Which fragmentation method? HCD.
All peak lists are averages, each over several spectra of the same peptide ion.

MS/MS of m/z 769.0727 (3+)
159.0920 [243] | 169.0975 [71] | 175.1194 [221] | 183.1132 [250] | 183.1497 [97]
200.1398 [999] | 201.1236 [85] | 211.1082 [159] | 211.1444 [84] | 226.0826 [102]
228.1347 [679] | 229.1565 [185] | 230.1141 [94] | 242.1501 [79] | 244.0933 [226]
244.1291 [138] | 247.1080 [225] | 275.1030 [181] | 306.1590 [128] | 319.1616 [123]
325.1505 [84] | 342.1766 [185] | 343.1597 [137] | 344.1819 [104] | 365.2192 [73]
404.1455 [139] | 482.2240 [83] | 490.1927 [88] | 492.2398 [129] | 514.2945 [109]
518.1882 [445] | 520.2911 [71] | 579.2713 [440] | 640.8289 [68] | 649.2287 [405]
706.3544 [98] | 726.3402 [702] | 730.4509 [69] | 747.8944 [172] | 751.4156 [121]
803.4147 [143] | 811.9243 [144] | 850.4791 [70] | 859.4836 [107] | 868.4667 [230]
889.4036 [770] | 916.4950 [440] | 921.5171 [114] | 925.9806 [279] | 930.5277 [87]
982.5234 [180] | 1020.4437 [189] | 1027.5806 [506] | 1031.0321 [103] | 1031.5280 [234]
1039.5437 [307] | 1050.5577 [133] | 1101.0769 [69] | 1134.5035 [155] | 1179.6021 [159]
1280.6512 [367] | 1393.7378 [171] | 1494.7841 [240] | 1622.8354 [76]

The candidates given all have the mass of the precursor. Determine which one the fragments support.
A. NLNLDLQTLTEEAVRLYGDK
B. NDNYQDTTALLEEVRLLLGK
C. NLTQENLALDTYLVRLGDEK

A, namely NLNLDLQTLTEEAVRLYGDK.

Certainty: 0.99
Ion assignments:
319.1616 → y3+
482.2240 → y4+
751.4156 → y6+
850.4791 → y7+
921.5171 → y8+
1050.5577 → y9+
1179.6021 → y10+
1280.6512 → y11+
640.8289 → y11++
1393.7378 → y12+
1494.7841 → y13+
747.8944 → y13++
1622.8354 → y14+
811.9243 → y14++
868.4667 → y15++
925.9806 → y16++
982.5234 → y17++
1039.5437 → y18++
228.1347 → b2+
342.1766 → b3+
244.1291 → y2-H2O+
803.4147 → y14-NH3++
1031.0321 → y18-NH3++
211.1082 → b2-NH3+
325.1505 → b3-NH3+
200.1398 → a2+
230.1141 → internal-QT
242.1501 → internal-LQ
343.1597 → internal-NLD
344.1819 → internal-LTE
1031.5280 → y18-NH3++ isotope